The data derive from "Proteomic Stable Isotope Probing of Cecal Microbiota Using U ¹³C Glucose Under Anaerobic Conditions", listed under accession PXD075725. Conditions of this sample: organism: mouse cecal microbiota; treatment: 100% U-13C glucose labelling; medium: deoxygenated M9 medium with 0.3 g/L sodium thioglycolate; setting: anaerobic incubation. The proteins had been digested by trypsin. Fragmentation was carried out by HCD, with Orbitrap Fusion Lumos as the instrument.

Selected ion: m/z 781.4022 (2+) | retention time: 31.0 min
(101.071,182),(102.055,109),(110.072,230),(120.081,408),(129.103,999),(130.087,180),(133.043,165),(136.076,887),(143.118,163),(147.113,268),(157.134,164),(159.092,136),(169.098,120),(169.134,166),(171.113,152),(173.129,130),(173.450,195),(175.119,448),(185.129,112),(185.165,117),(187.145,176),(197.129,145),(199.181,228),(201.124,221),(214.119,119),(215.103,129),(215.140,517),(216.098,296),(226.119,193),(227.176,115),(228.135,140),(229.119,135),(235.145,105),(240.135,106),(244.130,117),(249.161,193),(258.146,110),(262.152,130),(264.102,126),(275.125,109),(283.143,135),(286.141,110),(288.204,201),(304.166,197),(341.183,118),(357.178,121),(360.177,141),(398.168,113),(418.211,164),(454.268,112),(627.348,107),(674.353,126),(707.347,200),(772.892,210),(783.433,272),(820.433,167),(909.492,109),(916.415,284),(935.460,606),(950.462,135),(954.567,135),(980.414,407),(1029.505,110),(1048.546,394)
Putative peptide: VDGNKIDIQEFQR 0.99
Calculated mass: 1560.7896 Da
Mass error: +0.1 ppm
Intensity explained: 25%
Cleavages seen: 6 of 12
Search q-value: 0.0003
Measured neutral mass: 1560.790 Da
Residues whose order the peaks leave open: V1-D2, G3-K5, Q9-Q12
What each peak is:
(101.071,182) [immonium Q],(102.055,109) [immonium E],(110.072,230) [unassigned],(120.081,408) [immonium F],(129.103,999) [unassigned],(130.087,180) [unassigned],(133.043,165) [unassigned],(136.076,887) [unassigned],(143.118,163) [unassigned],(147.113,268) [unassigned],(157.134,164) [unassigned],(159.092,136) [unassigned],(169.098,120) [unassigned],(169.134,166) [unassigned],(171.113,152) [unassigned],(173.129,130) [unassigned],(173.450,195) [unassigned],(175.119,448) [y(1)],(185.129,112) [unassigned],(185.165,117) [unassigned],(187.145,176) [unassigned],(197.129,145) [unassigned],(199.181,228) [unassigned],(201.124,221) [unassigned],(214.119,119) [unassigned],(215.103,129) [b(2)],(215.140,517) [unassigned],(216.098,296) [unassigned],(226.119,193) [unassigned],(227.176,115) [unassigned],(228.135,140) [unassigned],(229.119,135) [unassigned],(235.145,105) [unassigned],(240.135,106) [unassigned],(244.130,117) [a(3)],(249.161,193) [unassigned],(258.146,110) [unassigned],(262.152,130) [unassigned],(264.102,126) [unassigned],(275.125,109) [unassigned],(283.143,135) [unassigned],(286.141,110) [unassigned],(288.204,201) [unassigned],(304.166,197) [unassigned],(341.183,118) [unassigned],(357.178,121) [int(DIQ)],(360.177,141) [unassigned],(398.168,113) [unassigned],(418.211,164) [unassigned],(454.268,112) [unassigned],(627.348,107) [b(6)],(674.353,126) [y(11)^2+],(707.347,200) [y(5)],(772.892,210) [p-NH3^2+],(783.433,272) [unassigned],(820.433,167) [y(6)],(909.492,109) [unassigned],(916.415,284) [unassigned],(935.460,606) [y(7)],(950.462,135) [unassigned],(954.567,135) [unassigned],(980.414,407) [unassigned],(1029.505,110) [unassigned],(1048.546,394) [y(8)]